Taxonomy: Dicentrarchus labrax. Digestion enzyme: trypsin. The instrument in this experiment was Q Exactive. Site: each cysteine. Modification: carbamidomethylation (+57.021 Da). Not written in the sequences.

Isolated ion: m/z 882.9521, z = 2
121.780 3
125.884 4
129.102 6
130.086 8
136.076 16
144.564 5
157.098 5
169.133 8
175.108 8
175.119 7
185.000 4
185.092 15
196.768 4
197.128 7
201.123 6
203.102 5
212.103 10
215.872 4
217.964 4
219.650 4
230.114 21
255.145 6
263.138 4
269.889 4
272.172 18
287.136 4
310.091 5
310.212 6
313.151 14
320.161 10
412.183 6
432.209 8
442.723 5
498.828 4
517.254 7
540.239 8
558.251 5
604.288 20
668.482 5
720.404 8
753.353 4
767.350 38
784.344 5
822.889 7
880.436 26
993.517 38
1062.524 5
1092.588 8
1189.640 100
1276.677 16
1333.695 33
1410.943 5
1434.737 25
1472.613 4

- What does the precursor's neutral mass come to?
  The m/z less the proton mass (1.00728), all multiplied by 2, is 1763.890 Da.

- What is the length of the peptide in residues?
  Residues: 17.

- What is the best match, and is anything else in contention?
  TTQTGSPVLLYSGGMPR (prob. 99%)

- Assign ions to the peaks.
  y11: 1189.64
y7: 767.35
y9: 993.52
y13: 1333.70
y8: 880.44
y14: 1434.74
internal TQ: 230.11
y6: 604.29
y2: 272.17
y12: 1276.68
immonium Y: 136.08
b2-H2O: 185.09
b3-H2O: 313.15
internal TQ-H2O: 212.10
b4: 432.21
y10: 1092.59
internal PV-CO: 169.13
a2: 175.11
y5: 517.25
internal PV: 197.13
y1: 175.12
y2-NH3: 255.15
internal PVL: 310.21
b6-H2O: 558.25
b2: 203.10
internal QTG: 287.14

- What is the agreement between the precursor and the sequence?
  theoretical_mz=882.9511; error=+1.1 ppm.